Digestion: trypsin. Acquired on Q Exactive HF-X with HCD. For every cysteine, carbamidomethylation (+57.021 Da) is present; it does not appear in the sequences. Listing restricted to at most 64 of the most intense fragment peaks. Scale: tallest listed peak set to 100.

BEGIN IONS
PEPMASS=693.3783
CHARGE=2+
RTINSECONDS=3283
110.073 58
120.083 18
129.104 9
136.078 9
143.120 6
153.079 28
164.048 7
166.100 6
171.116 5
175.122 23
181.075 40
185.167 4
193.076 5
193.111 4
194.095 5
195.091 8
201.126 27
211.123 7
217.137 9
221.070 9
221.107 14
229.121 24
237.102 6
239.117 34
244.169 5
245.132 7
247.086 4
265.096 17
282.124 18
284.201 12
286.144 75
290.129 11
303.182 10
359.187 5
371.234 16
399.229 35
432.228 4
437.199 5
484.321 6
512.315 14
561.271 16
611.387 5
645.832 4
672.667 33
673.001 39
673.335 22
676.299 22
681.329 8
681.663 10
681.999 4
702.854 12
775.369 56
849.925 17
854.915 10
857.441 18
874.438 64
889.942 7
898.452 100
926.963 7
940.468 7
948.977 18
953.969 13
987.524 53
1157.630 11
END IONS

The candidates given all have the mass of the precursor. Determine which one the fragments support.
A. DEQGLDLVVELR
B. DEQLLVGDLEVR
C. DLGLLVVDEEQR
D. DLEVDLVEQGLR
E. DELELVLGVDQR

C fits best.

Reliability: confident
Annotation:
175.122  y(1)
201.126  a(2)
229.121  b(2)
284.201  internal LGL
286.144  b(3)
303.182  y(2)
371.234  a(4)
399.229  b(4)
432.228  y(3)
484.321  a(5)
512.315  b(5)
561.271  y(4)
611.387  b(6)
676.299  y(5)
775.369  y(6)
874.438  y(7)
987.524  y(8)
1157.630  y(10)